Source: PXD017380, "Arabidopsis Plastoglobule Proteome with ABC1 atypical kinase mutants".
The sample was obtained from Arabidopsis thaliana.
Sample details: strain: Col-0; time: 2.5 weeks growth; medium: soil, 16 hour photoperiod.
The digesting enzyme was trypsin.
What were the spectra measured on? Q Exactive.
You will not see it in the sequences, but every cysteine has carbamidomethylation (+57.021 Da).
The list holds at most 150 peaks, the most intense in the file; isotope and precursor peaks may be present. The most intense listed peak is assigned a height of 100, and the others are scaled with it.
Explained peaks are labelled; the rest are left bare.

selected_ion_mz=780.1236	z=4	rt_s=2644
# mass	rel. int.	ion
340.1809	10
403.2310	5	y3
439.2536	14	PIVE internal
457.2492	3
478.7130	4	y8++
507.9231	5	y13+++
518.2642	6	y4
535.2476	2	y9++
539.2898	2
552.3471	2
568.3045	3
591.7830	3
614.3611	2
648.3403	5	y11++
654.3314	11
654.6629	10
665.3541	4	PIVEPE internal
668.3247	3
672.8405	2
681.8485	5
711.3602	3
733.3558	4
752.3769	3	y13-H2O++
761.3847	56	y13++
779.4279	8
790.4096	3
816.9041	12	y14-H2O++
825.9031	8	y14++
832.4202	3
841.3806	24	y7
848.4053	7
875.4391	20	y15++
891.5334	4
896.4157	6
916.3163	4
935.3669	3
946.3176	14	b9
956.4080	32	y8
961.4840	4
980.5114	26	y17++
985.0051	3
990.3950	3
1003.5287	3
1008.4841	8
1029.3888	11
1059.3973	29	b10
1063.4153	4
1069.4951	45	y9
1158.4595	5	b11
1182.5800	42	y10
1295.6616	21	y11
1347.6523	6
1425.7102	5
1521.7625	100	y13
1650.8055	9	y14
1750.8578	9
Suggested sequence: YAAISQDSGLVPIVEPEILLDGEHDIDR with an iron(III) ion in place of three protons (+52.911 Da) (unlocalised)
ID confidence: tentative, 40%
Not ruled out: none
Observed mass: 3116.465 Da